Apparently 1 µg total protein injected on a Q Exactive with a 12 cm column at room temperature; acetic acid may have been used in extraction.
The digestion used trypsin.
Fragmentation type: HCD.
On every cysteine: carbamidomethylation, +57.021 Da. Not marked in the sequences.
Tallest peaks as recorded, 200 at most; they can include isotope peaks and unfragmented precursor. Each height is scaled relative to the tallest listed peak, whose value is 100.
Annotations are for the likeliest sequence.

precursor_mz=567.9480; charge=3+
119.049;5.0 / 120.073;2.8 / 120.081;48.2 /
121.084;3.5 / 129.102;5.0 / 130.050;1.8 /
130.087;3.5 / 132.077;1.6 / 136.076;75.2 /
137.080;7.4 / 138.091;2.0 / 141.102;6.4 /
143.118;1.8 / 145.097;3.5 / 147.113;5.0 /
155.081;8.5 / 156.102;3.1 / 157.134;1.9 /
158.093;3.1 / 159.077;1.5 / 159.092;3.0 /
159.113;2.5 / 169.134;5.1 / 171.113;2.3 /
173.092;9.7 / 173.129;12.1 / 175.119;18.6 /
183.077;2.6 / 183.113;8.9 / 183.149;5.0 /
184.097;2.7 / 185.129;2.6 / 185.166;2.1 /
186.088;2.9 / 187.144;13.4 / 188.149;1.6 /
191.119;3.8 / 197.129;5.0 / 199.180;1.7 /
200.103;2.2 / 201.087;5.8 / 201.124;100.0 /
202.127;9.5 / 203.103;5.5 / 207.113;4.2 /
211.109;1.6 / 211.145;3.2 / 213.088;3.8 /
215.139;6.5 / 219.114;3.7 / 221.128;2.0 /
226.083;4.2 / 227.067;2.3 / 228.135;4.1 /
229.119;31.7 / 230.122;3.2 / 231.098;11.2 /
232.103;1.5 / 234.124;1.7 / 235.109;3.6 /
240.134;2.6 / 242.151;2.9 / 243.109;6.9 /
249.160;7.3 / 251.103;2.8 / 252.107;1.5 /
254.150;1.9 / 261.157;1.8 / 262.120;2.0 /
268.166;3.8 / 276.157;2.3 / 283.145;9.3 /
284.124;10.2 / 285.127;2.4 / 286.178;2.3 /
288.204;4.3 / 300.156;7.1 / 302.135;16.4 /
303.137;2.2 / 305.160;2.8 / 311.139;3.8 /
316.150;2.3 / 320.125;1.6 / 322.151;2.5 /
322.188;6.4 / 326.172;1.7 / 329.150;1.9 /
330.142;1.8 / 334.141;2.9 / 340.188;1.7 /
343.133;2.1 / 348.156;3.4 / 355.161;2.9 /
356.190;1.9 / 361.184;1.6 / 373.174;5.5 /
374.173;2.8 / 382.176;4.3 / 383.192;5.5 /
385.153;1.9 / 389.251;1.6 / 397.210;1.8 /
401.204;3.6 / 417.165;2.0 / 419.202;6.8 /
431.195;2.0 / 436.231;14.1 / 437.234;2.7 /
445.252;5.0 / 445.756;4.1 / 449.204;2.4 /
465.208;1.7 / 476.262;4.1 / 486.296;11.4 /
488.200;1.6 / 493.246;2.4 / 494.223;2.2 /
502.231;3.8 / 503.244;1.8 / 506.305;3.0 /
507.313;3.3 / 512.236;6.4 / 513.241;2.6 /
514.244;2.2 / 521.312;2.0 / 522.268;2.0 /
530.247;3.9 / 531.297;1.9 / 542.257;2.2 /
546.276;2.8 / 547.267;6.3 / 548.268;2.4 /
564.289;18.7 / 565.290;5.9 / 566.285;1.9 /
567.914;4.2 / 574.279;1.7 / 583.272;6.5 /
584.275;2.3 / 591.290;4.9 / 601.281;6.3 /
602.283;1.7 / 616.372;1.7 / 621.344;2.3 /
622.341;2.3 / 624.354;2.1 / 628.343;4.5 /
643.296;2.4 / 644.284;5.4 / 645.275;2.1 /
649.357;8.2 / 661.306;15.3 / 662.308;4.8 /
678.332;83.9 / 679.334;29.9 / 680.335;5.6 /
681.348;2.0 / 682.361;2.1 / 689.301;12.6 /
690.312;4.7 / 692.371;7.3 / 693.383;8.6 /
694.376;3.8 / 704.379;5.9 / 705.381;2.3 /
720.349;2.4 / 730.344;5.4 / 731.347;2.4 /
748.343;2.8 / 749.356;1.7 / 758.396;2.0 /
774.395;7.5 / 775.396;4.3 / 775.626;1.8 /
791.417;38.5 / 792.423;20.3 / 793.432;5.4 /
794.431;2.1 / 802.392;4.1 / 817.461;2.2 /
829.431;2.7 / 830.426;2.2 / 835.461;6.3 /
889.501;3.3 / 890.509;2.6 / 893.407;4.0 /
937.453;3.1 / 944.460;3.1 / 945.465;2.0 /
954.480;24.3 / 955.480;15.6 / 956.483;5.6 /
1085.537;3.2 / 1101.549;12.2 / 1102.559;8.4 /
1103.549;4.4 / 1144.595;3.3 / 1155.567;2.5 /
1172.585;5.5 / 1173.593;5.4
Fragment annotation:
120.081,Imm-F
121.084,Imm-F M+1
136.076,Imm-Y
137.080,Imm-Y M+1
145.097,internal AT-CO
155.081,internal AT-H2O
157.134,internal LA-CO
158.093,y1-NH3
173.092,internal AT
175.119,y1
183.077,internal EA-H2O
185.129,internal LA
191.119,internal AF-CO
201.087,internal EA
201.124,a2
202.127,a2 M+1
203.103,internal TE-CO
211.109,b2-H2O
213.088,internal TE-H2O
219.114,internal AF
228.135,internal IN
229.119,b2
230.122,b2 M+1
231.098,internal TE
232.103,internal TE M+1
234.124,internal NF-CO
243.109,internal NQ
262.120,internal NF
268.166,internal LAT-H2O
283.145,internal FY-CO
284.124,internal ATE-H2O
285.127,internal ATE-H2O M+1
286.178,internal LAT
300.156,b3
302.135,internal ATE
303.137,internal ATE M+1
305.160,y2-NH3
311.139,internal FY
322.188,y2
348.156,internal EAF
373.174,internal ATEA
382.176,internal AFY
383.192,b4-H2O
401.204,b4
419.202,y3-NH3
436.231,y3
437.234,y3 M+1
449.204,internal TEAF
512.236,b5-H2O
513.241,b5-H2O M+1
530.247,b5
546.276,y4-H2O
547.267,y4-NH3
548.268,y4-NH3 M+1
564.289,y4
565.290,y4 M+1
583.272,b6-H2O
584.275,b6-H2O M+1
601.281,b6
602.283,b6 M+1
661.306,y5-NH3
662.308,y5-NH3 M+1
678.332,y5
679.334,y5 M+1
680.335,y5 M+2
730.344,b7-H2O
731.347,b7-H2O M+1
774.395,y6-NH3
775.396,y6-NH3 M+1
791.417,y6
792.423,y6 M+1
793.432,y6 M+2
794.431,y6 M+3
893.407,b8-H2O
937.453,y7-NH3
954.480,y7
955.480,y7 M+1
956.483,y7 M+2
1101.549,y8
1102.559,y8 M+1
1155.567,y9-NH3
1172.585,y9
1173.593,y9 M+1
Likeliest peptide: DLATEAFYINQNFR (high)
Modifications: none
Chemical formula: C77H112N20O24
Intensity explained: 69%
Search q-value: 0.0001
Observed mass: 1700.822 Da